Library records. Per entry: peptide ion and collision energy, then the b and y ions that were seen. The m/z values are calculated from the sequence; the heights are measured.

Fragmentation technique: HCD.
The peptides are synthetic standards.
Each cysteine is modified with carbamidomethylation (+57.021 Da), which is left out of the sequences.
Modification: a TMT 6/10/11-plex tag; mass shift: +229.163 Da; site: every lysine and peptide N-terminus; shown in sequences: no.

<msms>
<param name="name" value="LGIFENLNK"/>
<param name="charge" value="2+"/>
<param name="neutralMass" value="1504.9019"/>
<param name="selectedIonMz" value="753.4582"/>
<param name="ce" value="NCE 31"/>
<mz>343.254 376.276 400.276 490.319 513.360 603.403 660.428 717.446 789.471 846.488 903.514 993.557 1016.598 1106.641 1130.641 1163.662</mz>
<intensity>77 41 37 46 83 22 39 62 50 38 32 100 29 17 23 99</intensity>
<ann>"b(1)" "y(1)" "b(2)" "y(2)" "b(3)" "y(3)" "b(4)" "y(4)" "b(5)" "y(5)" "b(6)" "y(6)" "b(7)" "y(7)" "b(8)" "y(8)"</ann>
</msms>

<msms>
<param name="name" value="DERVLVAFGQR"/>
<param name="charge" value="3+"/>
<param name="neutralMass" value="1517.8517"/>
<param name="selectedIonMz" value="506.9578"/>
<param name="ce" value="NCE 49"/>
<mz>175.119 303.178 315.674 345.197 360.199 365.208 421.750 471.285 474.240 506.803 507.267 523.317 578.305 580.337 587.838 677.373 790.457 842.493 889.525 941.562</mz>
<intensity>98 7 72 100 17 20 44 33 42 17 23 6 46 4 8 29 17 7 10 3</intensity>
<ann>"y(1)" "y(2)" "b(3)^2" "b(1)" "y(3)" "b(4)^2" "b(5)^2" "b(6)^2" "b(2)" "b(7)^2" "y(4)" "y(9)^2" "y(5)" "b(8)^2" "y(10)^2" "y(6)" "y(7)" "b(5)" "y(8)" "b(6)"</ann>
</msms>

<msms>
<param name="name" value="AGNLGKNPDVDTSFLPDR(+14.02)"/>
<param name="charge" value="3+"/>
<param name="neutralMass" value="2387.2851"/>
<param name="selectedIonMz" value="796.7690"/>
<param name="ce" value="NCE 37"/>
<mz>120.081 189.135 301.207 358.229 401.214 472.272 500.321 514.298 557.343 585.356 605.869 638.314 642.377 661.367 663.383 712.917 748.399 770.430 820.954 849.446 864.470 873.965 902.476 938.004 959.018 964.473 994.546 999.635 1044.550 1063.542 1100.586 1113.678 1178.569 1275.622 1389.664</mz>
<intensity>8 91 18 7 19 18 28 8 71 11 7 2 7 6 100 11 9 60 9 49 24 2 13 21 4 14 13 2 10 33 10 4 4 26 8</intensity>
<ann>"F immonium" "y(1)" "b(1)" "b(2)" "y(3)" "b(3)" "b(6)^2" "y(4)" "b(7)^2" "b(4)" "b(8)^2" "y(11)^2" "b(5)" "y(5)" "b(9)^2" "b(10)^2" "y(6)" "b(11)^2" "b(12)^2" "y(7)" "b(13)^2" "y(13)^2" "y(14)^2" "b(14)^2" "y(15)^2" "y(8)" "b(15)^2" "b(6)" "y(17)^2" "y(9)" "b(17)^2" "b(7)" "y(10)" "y(11)" "y(12)"</ann>
</msms>

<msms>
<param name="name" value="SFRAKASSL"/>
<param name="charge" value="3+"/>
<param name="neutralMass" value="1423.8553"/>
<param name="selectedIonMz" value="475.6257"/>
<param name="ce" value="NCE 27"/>
<mz>132.102 219.134 306.166 310.690 317.202 377.203 403.253 464.271 481.303 554.837 734.461 805.498</mz>
<intensity>51 100 18 71 28 10 74 49 30 26 13 15</intensity>
<ann>"y(1)" "y(2)" "y(3)" "b(3)^2" "b(1)" "y(4)" "y(6)^2" "b(2)" "y(7)^2" "y(8)^2" "y(5)" "y(6)"</ann>
</msms>

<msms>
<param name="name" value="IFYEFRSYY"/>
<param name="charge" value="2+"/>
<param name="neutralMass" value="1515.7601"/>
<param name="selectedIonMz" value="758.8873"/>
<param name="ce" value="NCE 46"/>
<mz>182.081 343.254 345.145 490.323 543.303 588.278 653.386 735.346 782.429 864.389 929.497 1027.452 1174.520</mz>
<intensity>8 82 7 100 2 8 52 23 55 6 7 3 6</intensity>
<ann>"y(1)" "b(1)" "y(2)" "b(2)" "b(6)^2" "y(4)" "b(3)" "y(5)" "b(4)" "y(6)" "b(5)" "y(7)" "y(8)"</ann>
</msms>

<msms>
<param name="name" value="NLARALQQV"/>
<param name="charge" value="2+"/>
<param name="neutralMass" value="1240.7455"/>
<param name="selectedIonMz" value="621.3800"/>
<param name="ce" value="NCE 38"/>
<mz>118.086 246.145 342.721 344.213 374.203 378.240 434.782 457.297 498.811 528.334 562.841 684.435 714.426 755.473 785.463 868.557 898.547 996.615</mz>
<intensity>9 26 46 63 6 20 20 51 100 40 100 6 9 3 26 20 34 23</intensity>
<ann>"y(1)" "y(2)" "b(4)^2" "b(1)" "y(3)" "b(5)^2" "b(6)^2" "b(2)" "b(7)^2" "b(3)" "b(8)^2" "b(4)" "y(6)" "b(5)" "y(7)" "b(6)" "y(8)" "b(7)"</ann>
</msms>

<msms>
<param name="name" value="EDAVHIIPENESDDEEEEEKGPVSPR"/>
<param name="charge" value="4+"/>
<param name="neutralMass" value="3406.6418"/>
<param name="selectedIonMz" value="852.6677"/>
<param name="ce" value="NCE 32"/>
<mz>272.172 359.204 391.206 447.748 474.240 485.306 504.290 545.277 549.827 612.346 614.348 644.345 678.870 781.404 782.396 801.033 807.912 838.728 865.426 894.488 922.939 966.455 1007.572 1030.977 1087.998 1152.519 1201.046 1257.588</mz>
<intensity>1 2 100 47 2 1 12 2 1 2 1 17 1 8 3 8 3 1 3 4 1 4 4 1 4 2 32 3</intensity>
<ann>"y(2)" "y(3)" "b(5)^2" "b(6)^2" "b(2)" "y(7)^2" "b(7)^2" "b(3)" "y(8)^2" "y(6)" "y(9)^2" "b(4)" "y(10)^2" "b(5)" "b(12)^2" "y(19)^3" "y(12)^2" "y(20)^3" "y(13)^2" "b(6)" "y(14)^2" "y(15)^2" "b(7)" "y(16)^2" "y(17)^2" "y(18)^2" "y(19)^2" "y(20)^2"</ann>
</msms>

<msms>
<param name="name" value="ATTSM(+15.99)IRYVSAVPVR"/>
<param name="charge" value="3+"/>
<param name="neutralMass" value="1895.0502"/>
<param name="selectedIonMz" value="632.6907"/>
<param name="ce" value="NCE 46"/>
<mz>175.119 186.124 274.187 301.207 371.240 402.255 470.309 503.303 523.809 541.346 580.351 590.335 628.378 678.363 697.385 727.446 737.370 890.509</mz>
<intensity>100 3 4 23 30 18 7 17 3 12 6 37 36 4 2 21 5 20</intensity>
<ann>"y(1)" "y(3)^2" "y(2)" "b(1)" "y(3)" "b(2)" "y(4)" "b(3)" "y(9)^2" "y(5)" "y(10)^2" "b(4)" "y(6)" "b(10)^2" "y(12)^2" "y(7)" "b(5)" "y(8)"</ann>
</msms>

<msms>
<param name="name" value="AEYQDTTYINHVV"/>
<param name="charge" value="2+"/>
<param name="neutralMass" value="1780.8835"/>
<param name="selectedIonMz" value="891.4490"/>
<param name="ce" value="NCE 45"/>
<mz>217.155 301.207 354.214 430.250 593.313 721.372 836.399 937.446 1038.494 1201.557 1314.641</mz>
<intensity>2 45 5 100 58 37 89 24 23 5 1</intensity>
<ann>"y(2)" "b(1)" "y(3)" "b(2)" "b(3)" "b(4)" "b(5)" "b(6)" "b(7)" "b(8)" "b(9)"</ann>
</msms>

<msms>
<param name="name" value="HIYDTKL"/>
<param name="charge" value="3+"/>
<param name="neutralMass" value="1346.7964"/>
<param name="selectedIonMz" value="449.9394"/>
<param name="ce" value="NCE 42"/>
<mz>132.102 184.118 367.229 379.705 480.313 489.360 590.407 643.377 705.434 758.403 868.498</mz>
<intensity>2 6 100 3 24 12 10 2 8 2 1</intensity>
<ann>"y(1)" "b(1)^2" "b(1)" "b(4)^2" "b(2)" "y(2)" "y(3)" "b(3)" "y(4)" "b(4)" "y(5)"</ann>
</msms>

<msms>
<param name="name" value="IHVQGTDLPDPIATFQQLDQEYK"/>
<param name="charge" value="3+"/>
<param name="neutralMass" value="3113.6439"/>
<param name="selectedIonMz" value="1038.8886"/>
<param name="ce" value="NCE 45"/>
<mz>240.660 290.194 343.254 354.224 376.276 382.734 433.258 480.313 490.772 539.339 547.314 579.382 595.840 653.354 668.382 707.440 764.462 796.440 865.509 911.467 980.536 1024.551 1093.620 1152.610 1280.668 1305.700</mz>
<intensity>7 3 47 20 37 8 3 100 71 32 8 53 1 5 13 23 8 16 5 14 60 8 16 3 1 13</intensity>
<ann>"b(2)^2" "b(3)^2" "b(1)" "b(4)^2" "y(1)" "b(5)^2" "b(6)^2" "b(2)" "b(7)^2" "y(2)" "b(8)^2" "b(3)" "b(9)^2" "b(10)^2" "y(3)" "b(4)" "b(5)" "y(4)" "b(6)" "y(5)" "b(7)" "y(6)" "b(8)" "y(7)" "y(8)" "b(10)"</ann>
</msms>

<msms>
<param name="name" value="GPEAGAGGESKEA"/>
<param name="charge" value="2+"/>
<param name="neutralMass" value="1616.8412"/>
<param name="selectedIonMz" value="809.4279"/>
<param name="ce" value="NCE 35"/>
<mz>287.192 384.244 513.287 576.355 584.324 641.346 663.387 666.336 700.383 712.383 764.904 769.404 792.430 826.426 849.452 906.473 955.468 977.510 1034.532 1042.500 1105.569 1234.611 1331.664</mz>
<intensity>61 6 81 17 52 29 51 24 49 37 100 15 10 9 25 58 38 22 75 16 56 9 55</intensity>
<ann>"b(1)" "b(2)" "b(3)" "y(3)" "b(4)" "b(5)" "y(4)" "y(12)^2" "b(11)^2" "b(6)" "b(12)^2" "b(7)" "y(5)" "b(8)" "y(6)" "y(7)" "b(9)" "y(8)" "y(9)" "b(10)" "y(10)" "y(11)" "y(12)"</ann>
</msms>

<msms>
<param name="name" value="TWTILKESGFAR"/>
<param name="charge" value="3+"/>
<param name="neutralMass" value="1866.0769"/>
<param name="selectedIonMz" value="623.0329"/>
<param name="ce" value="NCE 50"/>
<mz>175.119 246.156 331.218 393.224 450.246 517.297 537.278 568.835 601.389 618.345 665.910 666.321 709.426 731.429 844.513 1023.578 1136.662 1249.747</mz>
<intensity>100 10 62 5 14 39 40 2 3 66 4 13 2 24 10 3 3 1</intensity>
<ann>"y(1)" "y(2)" "b(1)" "y(3)" "y(4)" "b(2)" "y(5)" "y(8)^2" "b(6)^2" "b(3)" "b(7)^2" "y(6)" "b(8)^2" "b(4)" "b(5)" "y(7)" "y(8)" "y(9)"</ann>
</msms>